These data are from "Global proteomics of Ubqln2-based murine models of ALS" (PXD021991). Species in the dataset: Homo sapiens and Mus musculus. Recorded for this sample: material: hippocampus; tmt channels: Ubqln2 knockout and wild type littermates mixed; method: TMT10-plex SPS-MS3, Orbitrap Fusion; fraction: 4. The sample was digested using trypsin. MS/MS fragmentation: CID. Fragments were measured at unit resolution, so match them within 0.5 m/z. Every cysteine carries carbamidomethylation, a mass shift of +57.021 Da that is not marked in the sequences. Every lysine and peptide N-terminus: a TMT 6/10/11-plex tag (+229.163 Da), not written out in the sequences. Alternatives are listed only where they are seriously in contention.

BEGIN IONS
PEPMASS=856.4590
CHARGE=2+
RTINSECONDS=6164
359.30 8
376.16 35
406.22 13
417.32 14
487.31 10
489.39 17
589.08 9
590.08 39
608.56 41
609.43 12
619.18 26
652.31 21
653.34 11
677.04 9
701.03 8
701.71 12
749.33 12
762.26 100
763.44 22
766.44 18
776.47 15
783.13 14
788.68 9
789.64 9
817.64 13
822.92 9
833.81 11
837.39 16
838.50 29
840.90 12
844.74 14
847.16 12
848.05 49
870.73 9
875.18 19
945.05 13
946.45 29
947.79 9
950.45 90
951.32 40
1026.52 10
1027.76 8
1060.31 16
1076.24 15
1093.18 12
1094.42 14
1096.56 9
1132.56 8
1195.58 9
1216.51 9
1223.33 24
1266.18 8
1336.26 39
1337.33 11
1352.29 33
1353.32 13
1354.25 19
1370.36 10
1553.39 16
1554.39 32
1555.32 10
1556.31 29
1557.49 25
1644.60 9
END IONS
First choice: EQCDLANYLK (secure)
Modified residues: only the fixed ones | Monoisotopic mass: 1710.9017 Da | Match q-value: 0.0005 | Taxon: Mus musculus | Observed mass: 1710.903 Da | Order not fixed by the main ion series: C3-D4
Fragment assignments: 376.16 = y1 | 489.39 = y2 | 652.31 = y3 | 766.44 = y4 | 837.39 = y5 | 950.45 = y6 | 359.30 = b1 | 487.31 = b2 | 762.26 = b4 | 875.18 = b5 | 946.45 = b6 | 1060.31 = b7 | 1223.33 = b8 | 1336.26 = b9 | 749.33 = y4-NH3 | 619.18 = a3 | 653.34 = y3 13C | 763.44 = b4 13C | 951.32 = y6 13C | 1337.33 = b9 13C